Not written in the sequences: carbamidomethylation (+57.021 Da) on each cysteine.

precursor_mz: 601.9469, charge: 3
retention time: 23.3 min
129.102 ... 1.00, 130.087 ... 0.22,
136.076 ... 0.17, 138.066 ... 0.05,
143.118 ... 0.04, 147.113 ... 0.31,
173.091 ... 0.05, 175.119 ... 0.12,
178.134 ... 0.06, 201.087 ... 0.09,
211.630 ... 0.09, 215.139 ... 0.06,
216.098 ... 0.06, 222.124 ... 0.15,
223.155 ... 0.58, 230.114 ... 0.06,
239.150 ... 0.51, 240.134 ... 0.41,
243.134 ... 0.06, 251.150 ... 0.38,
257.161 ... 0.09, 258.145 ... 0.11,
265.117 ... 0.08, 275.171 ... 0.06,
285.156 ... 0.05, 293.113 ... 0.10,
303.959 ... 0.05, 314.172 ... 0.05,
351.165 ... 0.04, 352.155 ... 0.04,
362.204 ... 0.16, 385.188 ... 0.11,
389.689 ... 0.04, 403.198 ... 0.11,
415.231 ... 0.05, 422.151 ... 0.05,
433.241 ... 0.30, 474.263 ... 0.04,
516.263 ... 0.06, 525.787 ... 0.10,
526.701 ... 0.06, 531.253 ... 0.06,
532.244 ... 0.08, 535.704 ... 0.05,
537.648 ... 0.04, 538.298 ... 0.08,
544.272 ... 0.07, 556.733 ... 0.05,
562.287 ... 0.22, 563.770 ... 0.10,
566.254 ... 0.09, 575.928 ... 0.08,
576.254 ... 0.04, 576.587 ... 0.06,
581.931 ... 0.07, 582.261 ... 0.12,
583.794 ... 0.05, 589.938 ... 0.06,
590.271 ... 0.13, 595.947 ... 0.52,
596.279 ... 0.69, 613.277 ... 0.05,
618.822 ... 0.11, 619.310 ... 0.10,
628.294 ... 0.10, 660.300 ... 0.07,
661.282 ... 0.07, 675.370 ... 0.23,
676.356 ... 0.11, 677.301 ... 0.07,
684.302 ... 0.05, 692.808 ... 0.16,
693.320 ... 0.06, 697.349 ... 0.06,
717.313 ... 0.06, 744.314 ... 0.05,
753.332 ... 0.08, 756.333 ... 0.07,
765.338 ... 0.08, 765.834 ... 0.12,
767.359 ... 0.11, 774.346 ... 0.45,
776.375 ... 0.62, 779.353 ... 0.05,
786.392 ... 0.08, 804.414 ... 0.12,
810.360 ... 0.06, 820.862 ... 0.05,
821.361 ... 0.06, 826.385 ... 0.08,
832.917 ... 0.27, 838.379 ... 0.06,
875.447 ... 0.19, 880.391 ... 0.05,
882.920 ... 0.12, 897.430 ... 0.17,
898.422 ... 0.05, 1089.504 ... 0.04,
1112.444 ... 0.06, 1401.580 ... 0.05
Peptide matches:
- QKYEETQAELEASQK, carrying a sodium ion in place of a proton (+21.982 Da) at an undetermined site	probable, 90%
Protein match: Myosin-4 (Myh4, Q5SX39)
Precursor neutral mass: 1802.819 Da
Fragment ions: y(1)-H2O 129.102, y(1)-NH3 130.087, Imm-Y 136.076, y(1) 147.113, y(3)-NH3^2 173.091, internal-EA 201.087, internal-LE-CO 215.139, internal-SQ 216.098, internal-TQ 230.114, b(2)-H2O 239.150, b(2)-NH3 240.134, internal-LE 243.134, b(2) 257.161, y(2)-NH3 258.145, internal-E[Cation:Na]L 265.117, y(2) 275.171, internal-YE 293.113, internal-LEA 314.172, y(3) 362.204, b(3)-NH3 403.198, y(4)-H2O 415.231, y(4) 433.241, b(4)-H2O 531.253, b(4)-NH3 532.244, y(5)-H2O 544.272, b(9)-NH3^2 556.733, y(5) 562.287, y(10)^2 563.770, p-H2O^3 595.947, p-NH3^3 596.279, b(10)-NH3^2 613.277, y(11)^2 628.294, b(5)-H2O 660.300, b(5)-NH3 661.282, y(6) 675.370, b(11)-H2O^2 677.301, y(12)-NH3^2 684.302, y(12)^2 692.808, b(13)-H2O^2 756.333, b(13)^2 765.338, y(13)-NH3^2 765.834, y(13)^2 774.346, b(6) 779.353, b(14)-NH3^2 820.862, b(14)-NH3^2 M+1 821.361, y(7) 826.385, y(14)^2 838.379, y(8)-NH3 880.391, y(8) 897.430, b(9)-NH3 1112.444

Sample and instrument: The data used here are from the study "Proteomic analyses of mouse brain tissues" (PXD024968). The sample under study is from Mus musculus. Protease used: trypsin. Data were collected with HCD fragmentation on Q Exactive HF.